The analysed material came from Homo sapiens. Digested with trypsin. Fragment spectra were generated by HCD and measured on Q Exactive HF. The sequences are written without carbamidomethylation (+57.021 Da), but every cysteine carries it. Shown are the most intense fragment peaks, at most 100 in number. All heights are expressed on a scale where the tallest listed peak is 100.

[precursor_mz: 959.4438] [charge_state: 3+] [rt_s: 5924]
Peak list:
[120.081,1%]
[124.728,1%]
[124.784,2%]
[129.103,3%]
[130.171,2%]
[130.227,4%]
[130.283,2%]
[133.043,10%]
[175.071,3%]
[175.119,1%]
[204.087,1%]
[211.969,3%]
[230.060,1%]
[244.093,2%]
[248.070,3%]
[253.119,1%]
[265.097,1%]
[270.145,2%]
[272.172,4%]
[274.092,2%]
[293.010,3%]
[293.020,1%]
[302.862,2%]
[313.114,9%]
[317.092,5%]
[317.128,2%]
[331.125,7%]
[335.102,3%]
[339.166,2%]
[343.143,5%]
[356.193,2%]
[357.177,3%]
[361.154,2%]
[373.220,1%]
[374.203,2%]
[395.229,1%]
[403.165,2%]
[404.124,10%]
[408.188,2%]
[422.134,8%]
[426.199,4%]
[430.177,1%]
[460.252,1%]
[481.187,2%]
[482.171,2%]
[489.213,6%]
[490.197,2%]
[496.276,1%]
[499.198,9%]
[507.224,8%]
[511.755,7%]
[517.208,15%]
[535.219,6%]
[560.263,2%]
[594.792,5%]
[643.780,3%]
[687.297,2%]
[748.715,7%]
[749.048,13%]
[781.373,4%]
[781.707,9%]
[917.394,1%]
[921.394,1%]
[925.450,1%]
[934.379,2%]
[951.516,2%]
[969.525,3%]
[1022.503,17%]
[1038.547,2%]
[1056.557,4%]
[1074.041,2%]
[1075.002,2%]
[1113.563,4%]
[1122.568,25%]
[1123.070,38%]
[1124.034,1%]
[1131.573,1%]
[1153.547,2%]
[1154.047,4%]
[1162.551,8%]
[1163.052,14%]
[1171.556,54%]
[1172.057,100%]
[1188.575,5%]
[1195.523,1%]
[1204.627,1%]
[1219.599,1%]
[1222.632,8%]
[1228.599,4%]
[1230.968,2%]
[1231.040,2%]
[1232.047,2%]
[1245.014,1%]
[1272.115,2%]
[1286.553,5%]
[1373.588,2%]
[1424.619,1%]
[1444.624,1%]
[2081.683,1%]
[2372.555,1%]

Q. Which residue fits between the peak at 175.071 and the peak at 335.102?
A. The gap equals 160.031 and corresponds to cysteine (C) with carbamidomethylation, which has a residue mass of 160.031.

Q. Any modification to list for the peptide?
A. Yes - phosphorylation on S18.

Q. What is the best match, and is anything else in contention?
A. SSCSLPPSLTTSTLASPS[+79.9663]PPSSGHSTPR (near certain, 99%)

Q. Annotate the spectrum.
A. immonium C(cam) at 133.043, b2 at 175.071, y1 at 175.119, y2 at 272.172, b3-H2O at 317.092, b3 at 335.102, CSL-H2O internal at 343.143, y3-NH3 at 356.193, CSL internal at 361.154, y3 at 373.220, SLPP internal at 395.229, b4-H2O at 404.124, b4 at 422.134, PPSSG internal at 426.199, y4 at 460.252, PPSLT internal at 496.276, a5 at 507.224, y10++ at 511.755, b5-H2O at 517.208, b5 at 535.219, y12-H3PO4++ at 594.792, y12++ at 643.780, y13++ at 687.297, y9 at 925.450, y10 at 1022.503, y22-H3PO4++ at 1074.041, y23-H3PO4++ at 1122.568, y23-H3PO4++ isotope at 1123.070, y23-H2O++ at 1162.551, y23-NH3++ at 1163.052, y23++ at 1171.556, y23++ isotope at 1172.057, y12-H3PO4 at 1188.575, y25-H3PO4++ at 1222.632, y12 at 1286.553, y13 at 1373.588, y14 at 1444.624